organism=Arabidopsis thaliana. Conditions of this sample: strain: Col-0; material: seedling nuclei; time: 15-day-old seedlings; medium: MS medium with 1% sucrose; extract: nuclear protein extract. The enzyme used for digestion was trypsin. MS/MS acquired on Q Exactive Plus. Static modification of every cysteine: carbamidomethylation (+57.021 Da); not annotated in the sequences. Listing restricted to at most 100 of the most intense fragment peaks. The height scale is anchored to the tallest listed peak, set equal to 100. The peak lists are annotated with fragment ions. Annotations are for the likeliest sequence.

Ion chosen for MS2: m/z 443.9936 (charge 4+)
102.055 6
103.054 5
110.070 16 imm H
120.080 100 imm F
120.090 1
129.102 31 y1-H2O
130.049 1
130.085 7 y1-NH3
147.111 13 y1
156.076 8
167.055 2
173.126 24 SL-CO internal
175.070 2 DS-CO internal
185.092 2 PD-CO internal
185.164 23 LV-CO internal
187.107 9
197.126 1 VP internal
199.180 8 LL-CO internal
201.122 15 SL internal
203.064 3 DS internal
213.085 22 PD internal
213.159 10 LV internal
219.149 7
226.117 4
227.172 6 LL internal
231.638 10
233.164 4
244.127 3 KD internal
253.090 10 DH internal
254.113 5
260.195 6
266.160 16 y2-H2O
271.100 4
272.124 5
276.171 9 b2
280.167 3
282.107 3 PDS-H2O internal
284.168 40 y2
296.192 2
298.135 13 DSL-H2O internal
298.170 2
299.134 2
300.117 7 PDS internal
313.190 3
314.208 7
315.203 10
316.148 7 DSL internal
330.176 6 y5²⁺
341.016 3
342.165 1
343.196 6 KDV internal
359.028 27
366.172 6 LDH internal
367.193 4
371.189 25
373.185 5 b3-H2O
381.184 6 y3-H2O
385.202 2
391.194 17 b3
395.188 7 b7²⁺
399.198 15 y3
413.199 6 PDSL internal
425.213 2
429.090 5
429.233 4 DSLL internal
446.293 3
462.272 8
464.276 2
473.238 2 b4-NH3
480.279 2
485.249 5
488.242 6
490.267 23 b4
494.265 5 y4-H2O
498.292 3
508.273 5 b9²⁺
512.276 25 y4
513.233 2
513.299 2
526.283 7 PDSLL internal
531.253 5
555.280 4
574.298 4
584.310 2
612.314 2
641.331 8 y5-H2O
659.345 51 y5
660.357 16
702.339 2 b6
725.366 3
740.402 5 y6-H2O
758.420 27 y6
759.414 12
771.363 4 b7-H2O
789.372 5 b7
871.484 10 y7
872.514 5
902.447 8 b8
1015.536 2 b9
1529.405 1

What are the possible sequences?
{"FKDVPDSLLVFLDHK": "99%"}